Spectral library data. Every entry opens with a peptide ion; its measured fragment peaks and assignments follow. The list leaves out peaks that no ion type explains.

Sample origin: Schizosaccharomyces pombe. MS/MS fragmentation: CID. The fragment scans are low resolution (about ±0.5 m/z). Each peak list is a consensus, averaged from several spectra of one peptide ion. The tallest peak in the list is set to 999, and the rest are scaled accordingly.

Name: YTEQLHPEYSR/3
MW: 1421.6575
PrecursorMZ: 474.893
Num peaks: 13
237.20 132 a2
265.10 127 b2
326.30 117 y5++
394.70 100 y6++
425.50 23 y3
451.30 87 y7++
515.30 96 y8++
571.20 391 y9-H2O++
580.00 999 y9++
630.50 368 y10++
635.50 452 b5
651.50 111 y5
788.40 29 y6
Assignment confidence: almost certain, 99%

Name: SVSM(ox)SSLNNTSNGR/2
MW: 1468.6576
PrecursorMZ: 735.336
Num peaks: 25
232.20 79 y2
403.10 123 b4-H2O
433.40 278 y4
534.30 241 y5
642.30 999 y12++
648.30 300 y6
649.20 132 y6 isotope
683.10 182 y13-H2O++
690.40 380 b7-H2O
726.70 781 p-H2O++
745.40 102 y7-NH3
762.40 707 y7
763.50 177 y7 isotope
805.30 128 b8-NH3
822.30 109 b8
875.50 329 y8
876.60 150 y8 isotope
962.50 280 y9
1020.40 87 b10-NH3
1037.50 129 b10
1049.50 285 y10
1050.60 104 y10 isotope
1107.50 116 b11-NH3
1221.50 162 b12-NH3
1238.60 86 b12
Assignment confidence: almost certain, 99%